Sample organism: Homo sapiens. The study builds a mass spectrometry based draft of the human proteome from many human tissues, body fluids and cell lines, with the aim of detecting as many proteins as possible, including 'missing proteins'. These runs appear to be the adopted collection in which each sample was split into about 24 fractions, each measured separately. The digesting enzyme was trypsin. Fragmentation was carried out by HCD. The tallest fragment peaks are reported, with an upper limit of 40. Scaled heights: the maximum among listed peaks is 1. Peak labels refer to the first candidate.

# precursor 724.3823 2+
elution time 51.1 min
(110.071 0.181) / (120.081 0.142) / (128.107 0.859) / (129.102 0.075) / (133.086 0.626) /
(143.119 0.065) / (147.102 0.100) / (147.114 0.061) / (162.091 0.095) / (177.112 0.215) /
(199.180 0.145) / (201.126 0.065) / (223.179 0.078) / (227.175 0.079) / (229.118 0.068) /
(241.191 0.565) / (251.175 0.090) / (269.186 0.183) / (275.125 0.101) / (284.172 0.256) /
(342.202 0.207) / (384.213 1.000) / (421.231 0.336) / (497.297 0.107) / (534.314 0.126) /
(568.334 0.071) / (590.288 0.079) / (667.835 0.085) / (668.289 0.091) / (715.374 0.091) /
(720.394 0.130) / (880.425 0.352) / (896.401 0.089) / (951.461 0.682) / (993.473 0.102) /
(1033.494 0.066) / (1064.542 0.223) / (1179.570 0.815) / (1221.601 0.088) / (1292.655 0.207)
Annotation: immonium H (110.07), a(1) (128.11), y(1)-H2O (129.10), y(1) (147.11), LD internal (229.12), a(2) (241.19), b(2)-H2O (251.18), b(2) (269.19), HH internal (275.13), y(2) (284.17), LDI internal (342.20), b(3) (384.21), y(3) (421.23), b(4) (497.30), y(4) (534.31), b(5) (568.33), y(9) 2+ (590.29), p-H2O 2+ (715.37), y(5) (720.39), y(6) (880.43), y(7) (951.46), y(8) (1064.54), y(9) (1179.57), y(10) (1292.66)
Call: (ac)-LLDIAC(cam)WIHHK (0.99)
Modifications: acetylation on the N-terminus and carbamidomethylation on C6
Molecular formula: C67H102N18O16S
Error: +4.0 ppm
Bonds covered: 10 of 10
From protein: Cathepsin D (CTSD, P07339)
Protein's organism: Homo sapiens
Order taken from the database: none